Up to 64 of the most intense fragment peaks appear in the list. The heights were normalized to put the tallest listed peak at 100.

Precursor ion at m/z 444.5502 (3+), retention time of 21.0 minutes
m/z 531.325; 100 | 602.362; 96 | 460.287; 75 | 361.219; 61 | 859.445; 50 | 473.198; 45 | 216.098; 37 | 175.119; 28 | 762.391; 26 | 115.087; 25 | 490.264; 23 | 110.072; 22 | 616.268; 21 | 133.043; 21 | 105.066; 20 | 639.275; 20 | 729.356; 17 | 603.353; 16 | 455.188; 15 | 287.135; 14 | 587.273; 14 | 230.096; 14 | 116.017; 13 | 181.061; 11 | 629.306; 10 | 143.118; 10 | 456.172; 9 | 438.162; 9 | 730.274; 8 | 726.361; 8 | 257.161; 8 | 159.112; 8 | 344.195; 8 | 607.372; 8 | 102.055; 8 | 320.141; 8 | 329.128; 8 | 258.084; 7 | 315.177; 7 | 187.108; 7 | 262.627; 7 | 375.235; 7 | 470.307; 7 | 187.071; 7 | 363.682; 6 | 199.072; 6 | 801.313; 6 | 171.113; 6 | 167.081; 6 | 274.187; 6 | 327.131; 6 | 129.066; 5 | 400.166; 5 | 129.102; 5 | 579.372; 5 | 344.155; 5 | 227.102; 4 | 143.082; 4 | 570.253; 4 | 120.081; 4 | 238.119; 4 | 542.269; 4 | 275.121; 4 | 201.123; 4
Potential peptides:
#1 SQAGEPC[+57.0215]AAVSVR - 0.99
Mods: carbamidomethylation on C7
Calculated mass: 1330.6299 Da
Bonds covered: 11 of 12
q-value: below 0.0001
From protein: Dihydroneopterin aldolase/epimerase domain-containing protein (SMACR_04808, A0A8S8ZRG6)
Location: 13-25
Protein's organism: Sordaria macrospora
Order taken from the database: S1-Q2
Fragment annotation:
m/z 531.325; 100 y5 | 602.362; 96 y6 | 460.287; 75 y4 | 361.219; 61 y3 | 859.445; 50 y8 | 473.198; 45 b5 | 216.098; 37 b2 | 175.119; 28 y1 | 762.391; 26 y7 | 115.087; 25 internal AA-CO | 490.264; 23 ? | 110.072; 22 ? | 616.268; 21 ? | 133.043; 21 imm(C(cam)) | 105.066; 20 ? | 639.275; 20 ? | 729.356; 17 ? | 603.353; 16 ? | 455.188; 15 b5-H2O | 287.135; 14 b3 | 587.273; 14 ? | 230.096; 14 ? | 116.017; 13 ? | 181.061; 11 ? | 629.306; 10 ? | 143.118; 10 internal AV-CO | 456.172; 9 b5-NH3 | 438.162; 9 ? | 730.274; 8 b7 | 726.361; 8 ? | 257.161; 8 y2-NH3 | 159.112; 8 internal VS-CO | 344.195; 8 y3-NH3 | 607.372; 8 ? | 102.055; 8 imm(E) | 320.141; 8 ? | 329.128; 8 internal PC[+57.0215]A | 258.084; 7 ? | 315.177; 7 ? | 187.108; 7 internal VS | 262.627; 7 ? | 375.235; 7 ? | 470.307; 7 ? | 187.071; 7 internal GE | 363.682; 6 ? | 199.072; 6 b2-NH3 | 801.313; 6 b8 | 171.113; 6 internal AV | 167.081; 6 ? | 274.187; 6 y2 | 327.131; 6 b4-NH3 | 129.066; 5 internal AG | 400.166; 5 internal PC[+57.0215]AA | 129.102; 5 ? | 579.372; 5 ? | 344.155; 5 b4 | 227.102; 4 internal EP | 143.082; 4 internal AA | 570.253; 4 b6 | 120.081; 4 ? | 238.119; 4 ? | 542.269; 4 ? | 275.121; 4 ? | 201.123; 4 ?
Apparently also in the isolation window: RVTLHPSYFGR, 3+, precursor 444.91. Ions: b4 470.307, y4 542.269, y5 629.306, y6 726.361

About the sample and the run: Sample from Sordaria macrospora. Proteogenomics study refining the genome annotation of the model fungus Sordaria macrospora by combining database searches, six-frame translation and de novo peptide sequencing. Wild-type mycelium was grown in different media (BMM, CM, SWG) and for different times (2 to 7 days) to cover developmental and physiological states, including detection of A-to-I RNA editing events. Conditions of this sample: strain: R19027 (wild type); genotype: wild type; genome: PRJNA391581; material: mycelium; time: 7 days; medium: BMM liquid medium; method: trypsin digestion, pH 8. Digestion enzyme: trypsin.